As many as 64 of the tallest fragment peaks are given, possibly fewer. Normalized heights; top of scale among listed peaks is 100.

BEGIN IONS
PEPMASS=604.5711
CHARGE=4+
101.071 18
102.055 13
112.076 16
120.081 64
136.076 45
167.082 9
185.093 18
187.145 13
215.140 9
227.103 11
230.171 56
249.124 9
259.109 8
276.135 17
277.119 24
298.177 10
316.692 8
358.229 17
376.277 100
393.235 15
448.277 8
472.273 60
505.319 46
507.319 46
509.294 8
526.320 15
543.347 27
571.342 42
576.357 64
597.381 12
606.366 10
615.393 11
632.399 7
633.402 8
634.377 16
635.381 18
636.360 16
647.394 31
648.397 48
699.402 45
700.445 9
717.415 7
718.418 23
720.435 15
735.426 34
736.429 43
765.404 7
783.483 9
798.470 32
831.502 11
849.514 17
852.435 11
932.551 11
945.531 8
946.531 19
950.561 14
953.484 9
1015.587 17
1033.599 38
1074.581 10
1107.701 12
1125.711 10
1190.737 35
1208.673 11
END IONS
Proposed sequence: [+229.1629]-QNVQVFEFQLTSEEMK[+229.1629]
Confidence: 99%
PTMs: a TMT 6/10/11-plex tag on the N-terminus and a TMT 6/10/11-plex tag on K16 | Molecular formula: C102[13C]8H173N23[15N]2O33S | Theoretical neutral mass: 2414.2557 Da | Mass error: -0.2 ppm | Share of listed intensity explained: 41% | Bonds covered: 13 of 15 | Residues whose order the peaks leave open: F8-L10
Fragment annotation:
376.28	y1
120.08	imm(F)
472.27	b2
230.17	whole tag
507.32	y2
699.40	b4
571.34	b3
798.47	b5
543.35	a3
101.07	imm(Q)
358.23	b1
636.36	y3
102.06	imm(E)
852.44	y5
1074.58	b7
953.48	y6
945.53	b6
765.40	y4

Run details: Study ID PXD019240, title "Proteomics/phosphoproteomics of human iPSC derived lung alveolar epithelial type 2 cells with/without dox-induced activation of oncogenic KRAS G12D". The sample was obtained from Homo sapiens. Experimental condition: strain: iPSC line with NKX2-1 GFP and SFTPC tdTomato reporters; material: iPSC-derived alveolar epithelial type 2 cells; genotype: doxycycline-inducible KRAS G12D in AAVS1; extract: whole proteome; tmt mix: doxycycline vs vehicle. The peptides come from proteins digested with trypsin. Instrument of acquisition: Q Exactive HF-X. The peak lists were processed by MaxQuant, which moves fragments of known charge to their 1+ m/z.